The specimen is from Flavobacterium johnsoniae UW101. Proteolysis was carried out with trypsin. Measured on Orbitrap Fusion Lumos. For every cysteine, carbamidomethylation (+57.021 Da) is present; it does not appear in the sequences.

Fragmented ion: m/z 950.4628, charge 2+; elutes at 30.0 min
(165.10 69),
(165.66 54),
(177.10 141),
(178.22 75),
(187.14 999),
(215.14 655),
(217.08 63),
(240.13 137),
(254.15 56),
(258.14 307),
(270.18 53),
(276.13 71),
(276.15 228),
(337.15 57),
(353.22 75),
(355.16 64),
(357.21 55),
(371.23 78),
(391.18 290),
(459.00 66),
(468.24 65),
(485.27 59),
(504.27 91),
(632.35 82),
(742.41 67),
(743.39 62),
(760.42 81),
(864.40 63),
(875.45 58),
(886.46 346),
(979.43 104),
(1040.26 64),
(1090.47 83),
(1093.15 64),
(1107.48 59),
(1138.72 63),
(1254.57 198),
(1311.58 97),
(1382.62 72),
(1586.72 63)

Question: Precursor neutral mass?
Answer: The m/z less the proton mass (1.00728), all multiplied by 2, is 1898.911 Da.

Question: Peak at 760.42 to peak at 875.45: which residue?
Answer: The gap amounts to 115.03; the matching residue is aspartate (D) at residue mass 115.03.

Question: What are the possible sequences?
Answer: TIVGFQSEYDQKLN(+0.98)EK
Conf.: secure

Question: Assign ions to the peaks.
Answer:
mz,ion
276.15,y2+
391.18,y3+
504.27,y4+
632.35,y5+
760.42,y6+
875.45,y7+
1254.57,y10+
1382.62,y11+
1586.72,y13+
215.14,b2+
371.23,b4+
258.14,y2-H2O+
742.41,y6-H2O+
743.39,y6-NH3+
353.22,b4-H2O+
187.14,a2+
217.08,internal SE
270.18,internal IVG
276.13,internal FQ
357.21,internal KLN(+0.98)
485.27,internal DQKL

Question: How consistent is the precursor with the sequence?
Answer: Referenced to the computed m/z of 950.4704, the error is -8.0 ppm.

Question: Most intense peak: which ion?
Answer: Peak at m/z 187.14, assigned a2+: the first 2 residues (TI), charge 1+, minus CO.

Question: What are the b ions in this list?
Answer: b2 and b4.

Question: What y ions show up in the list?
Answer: y2, y3, y4, y5, y6, y7, y10, y11 and y13.